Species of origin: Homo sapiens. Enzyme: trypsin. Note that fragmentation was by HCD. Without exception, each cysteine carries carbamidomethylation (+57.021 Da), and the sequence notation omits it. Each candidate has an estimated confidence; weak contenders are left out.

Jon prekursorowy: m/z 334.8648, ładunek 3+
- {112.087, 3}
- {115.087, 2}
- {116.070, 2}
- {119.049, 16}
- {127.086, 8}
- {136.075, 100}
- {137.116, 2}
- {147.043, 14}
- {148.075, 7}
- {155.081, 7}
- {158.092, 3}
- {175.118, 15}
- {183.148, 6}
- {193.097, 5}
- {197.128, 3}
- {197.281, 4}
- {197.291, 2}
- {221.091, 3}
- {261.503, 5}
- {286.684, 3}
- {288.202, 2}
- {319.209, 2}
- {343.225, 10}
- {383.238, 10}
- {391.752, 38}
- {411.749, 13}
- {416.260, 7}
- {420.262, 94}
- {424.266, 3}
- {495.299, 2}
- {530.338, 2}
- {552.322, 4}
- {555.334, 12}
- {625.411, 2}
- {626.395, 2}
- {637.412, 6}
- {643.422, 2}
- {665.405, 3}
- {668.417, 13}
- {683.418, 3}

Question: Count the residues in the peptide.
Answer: Peptide length = 8 residues.

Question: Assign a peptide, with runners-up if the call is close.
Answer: YGPIRQIR, probability 99%

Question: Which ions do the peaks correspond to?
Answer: 112.087 is imm R-NH3, 127.086 is int GP-CO, 136.075 is imm Y, 155.081 is int GP, 158.092 is y1-NH3, 175.118 is y1, 193.097 is a2, 221.091 is b2, 261.503 is y6 3+, 286.684 is y4 2+, 288.202 is y2, 343.225 is y5 2+, 383.238 is y6-NH3 2+, 391.752 is y6 2+, 411.749 is y7-NH3 2+, 416.260 is y3, 420.262 is y7 2+, 424.266 is int GPIR, 495.299 is int PIRQ, 555.334 is y4-NH3, 668.417 is y5-NH3